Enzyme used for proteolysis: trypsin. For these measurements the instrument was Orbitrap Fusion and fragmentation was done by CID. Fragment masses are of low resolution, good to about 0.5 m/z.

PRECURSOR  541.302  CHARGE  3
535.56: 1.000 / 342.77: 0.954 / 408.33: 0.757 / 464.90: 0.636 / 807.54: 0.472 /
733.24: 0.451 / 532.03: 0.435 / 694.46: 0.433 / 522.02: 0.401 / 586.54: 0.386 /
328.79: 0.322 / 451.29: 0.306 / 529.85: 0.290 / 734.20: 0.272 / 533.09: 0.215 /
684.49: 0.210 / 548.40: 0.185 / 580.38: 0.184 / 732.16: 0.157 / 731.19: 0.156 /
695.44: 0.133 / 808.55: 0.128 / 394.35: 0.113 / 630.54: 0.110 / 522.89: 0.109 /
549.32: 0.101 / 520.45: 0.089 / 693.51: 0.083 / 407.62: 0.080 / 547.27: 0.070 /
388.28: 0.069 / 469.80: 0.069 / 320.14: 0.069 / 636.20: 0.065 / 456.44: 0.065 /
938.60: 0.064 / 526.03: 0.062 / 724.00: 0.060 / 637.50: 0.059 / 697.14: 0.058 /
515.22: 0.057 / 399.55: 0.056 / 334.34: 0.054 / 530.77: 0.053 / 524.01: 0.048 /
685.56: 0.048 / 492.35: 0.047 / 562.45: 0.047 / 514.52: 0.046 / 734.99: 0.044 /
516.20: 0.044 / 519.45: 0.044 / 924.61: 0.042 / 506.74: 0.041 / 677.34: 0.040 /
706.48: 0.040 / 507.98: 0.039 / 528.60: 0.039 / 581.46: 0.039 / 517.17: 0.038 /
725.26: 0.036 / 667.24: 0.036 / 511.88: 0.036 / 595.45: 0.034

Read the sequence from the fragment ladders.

A neutral mass of 1620.884 Da follows from the precursor at m/z 541.302 with charge 3+.

y ions: C-terminus first, starting mass water plus a proton (19.018):
y1 451.29: +432.27 = K(+304.21)
y2 580.38: +129.09 = E
y3 694.46: +114.08 = N
y4 807.54: +113.08 = L/I
y5 938.60: +131.06 = M
Subtracting the last y ion from MH+: 683.29 = a stretch of undetermined residues

b ladder (N-terminus first), start = proton (1.007):
b2 547.27: +546.26 = possibly E + L/I, or N + Q, after taking off the terminal +304.21 (order not shown)
b3 684.49: +137.22 = H

These singly charged ions give only part of the sequence: <546.26>HMLNEK(tmtpro). Leu and Ile weigh the same, so both are written L.

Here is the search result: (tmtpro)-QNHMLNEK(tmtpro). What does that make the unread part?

(tmtpro)-QN weighs 546.309, for the gap of 546.26.
Calculated mass 1620.890 Da; observed 1620.884 Da.

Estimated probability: 99%
Explained peaks: 342.77 [b3 2+], 408.33 [b4 2+], 451.29 [y1], 464.90 [b5 2+], 469.80 [y5 2+], 519.45 [a2], 522.02 [b6 2+], 535.56 [precursor-H2O 3+], 547.27 [b2], 562.45 [y2-H2O], 580.38 [y2], 581.46 [y2 isotope], 586.54 [b7 2+], 595.45 [y7 2+], 684.49 [b3], 685.56 [b3 isotope], 694.46 [y3], 695.44 [y3 isotope], 807.54 [y4], 808.55 [y4 isotope], 938.60 [y5]